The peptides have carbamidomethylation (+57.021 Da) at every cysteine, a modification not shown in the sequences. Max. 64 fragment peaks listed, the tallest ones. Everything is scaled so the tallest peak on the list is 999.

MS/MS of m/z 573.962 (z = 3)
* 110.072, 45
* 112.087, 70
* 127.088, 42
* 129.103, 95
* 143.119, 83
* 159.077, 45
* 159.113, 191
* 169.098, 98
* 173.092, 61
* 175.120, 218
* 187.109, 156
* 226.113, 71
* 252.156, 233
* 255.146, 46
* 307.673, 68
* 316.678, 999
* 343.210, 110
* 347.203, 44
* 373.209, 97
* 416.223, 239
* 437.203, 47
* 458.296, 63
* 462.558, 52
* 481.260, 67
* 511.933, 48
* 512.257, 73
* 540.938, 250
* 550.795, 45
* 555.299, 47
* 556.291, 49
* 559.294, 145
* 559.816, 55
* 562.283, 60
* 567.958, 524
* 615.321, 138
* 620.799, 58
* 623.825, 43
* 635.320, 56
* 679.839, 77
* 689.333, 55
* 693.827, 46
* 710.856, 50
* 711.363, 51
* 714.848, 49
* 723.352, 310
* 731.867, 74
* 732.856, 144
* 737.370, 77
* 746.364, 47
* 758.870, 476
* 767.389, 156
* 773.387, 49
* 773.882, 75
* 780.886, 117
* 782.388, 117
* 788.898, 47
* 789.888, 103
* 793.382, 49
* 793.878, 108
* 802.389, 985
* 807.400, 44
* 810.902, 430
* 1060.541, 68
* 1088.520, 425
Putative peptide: VSASEERSLEERATR (confidence 99%)
Modified residues: none | Molecular formula: C68H118N24O28 | Share of listed intensity explained: 70% | Bonds covered: 9 of 14 | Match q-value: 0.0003 | Residues whose order the peaks leave open: S4-E5, E6-R7, S8-E10, A13-T14
Assignments: y5^2 at 316.678 | y14-NH3^2 at 802.389 | precursor-H2O^3 at 567.958 | y13-NH3^2 at 758.870 | y14^2 at 810.902 | b10 at 1088.520 | y12-NH3^2 at 723.352 | y14^3 at 540.938 | y4^2 at 252.156 | y1 at 175.120 | a2 at 159.113 | b2 at 187.109 | y13^2 at 767.389 | y5-NH3 at 615.321 | b2-H2O at 169.098 | y11-NH3^2 at 679.839 | b14^2 iso1 at 773.882 | y12^2 at 731.867 | imm. R-NH3 at 112.087 | y5-H2O^2 at 307.673 | y8^2 at 481.260 | int AT at 173.092 | b14^2 at 773.387 | y9-NH3^2 at 550.795 | int SA at 159.077 | y3 at 347.203 | y10^2 at 623.825

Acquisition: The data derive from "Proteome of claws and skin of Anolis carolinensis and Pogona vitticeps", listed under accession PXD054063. The study's record names Anolis carolinensis and Pogona vitticeps. Sample details: material: back skin. Enzymatic digestion was performed using trypsin. The instrument was Orbitrap Exploris 480, and the fragmentation method was HCD.